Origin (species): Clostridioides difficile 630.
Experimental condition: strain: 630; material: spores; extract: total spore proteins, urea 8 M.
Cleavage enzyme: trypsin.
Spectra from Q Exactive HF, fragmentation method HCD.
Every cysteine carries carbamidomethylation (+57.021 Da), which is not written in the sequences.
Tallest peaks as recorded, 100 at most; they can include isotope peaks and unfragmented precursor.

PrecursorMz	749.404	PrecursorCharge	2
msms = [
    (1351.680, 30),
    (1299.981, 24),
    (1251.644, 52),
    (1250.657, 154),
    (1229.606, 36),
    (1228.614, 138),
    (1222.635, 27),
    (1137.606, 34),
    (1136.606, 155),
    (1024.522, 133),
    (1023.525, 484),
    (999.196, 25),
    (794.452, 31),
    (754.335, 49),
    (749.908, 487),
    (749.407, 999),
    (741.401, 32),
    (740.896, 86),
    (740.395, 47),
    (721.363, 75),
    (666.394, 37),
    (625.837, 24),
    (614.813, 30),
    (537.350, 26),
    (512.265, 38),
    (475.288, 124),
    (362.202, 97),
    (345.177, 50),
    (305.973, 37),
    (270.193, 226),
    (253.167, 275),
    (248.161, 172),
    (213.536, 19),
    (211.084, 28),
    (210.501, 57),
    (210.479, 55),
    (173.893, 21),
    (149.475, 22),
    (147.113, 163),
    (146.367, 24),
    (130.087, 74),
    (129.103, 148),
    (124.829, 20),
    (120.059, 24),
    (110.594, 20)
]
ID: LRPGIEQNDLNTK
Conf.: near certain
Also possible: none
Cleavages seen: 8 of 12
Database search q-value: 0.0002
Species: Clostridioides difficile
Order not fixed by the main ion series: L1-R2, P3-I5, N8-D9
Explained peaks: [(749.407, "precursor^2"), (749.908, "precursor^2 iso1"), (1023.525, "b9"), (253.167, "b2-NH3"), (270.193, "b2"), (248.161, "y2"), (147.113, "y1"), (1136.606, "b10"), (1250.657, "b11"), (129.103, "y1-H2O"), (1228.614, "y11"), (1024.522, "b9 iso1"), (475.288, "y4"), (362.202, "y3"), (740.896, "precursor-NH3^2"), (130.087, "y1-NH3"), (345.177, "y3-NH3"), (740.395, "precursor-H2O^2"), (512.265, "b9^2"), (666.394, "b6"), (1137.606, "b10 iso1"), (741.401, "precursor-NH3^2 iso1"), (794.452, "b7"), (614.813, "y11^2"), (537.350, "b5")]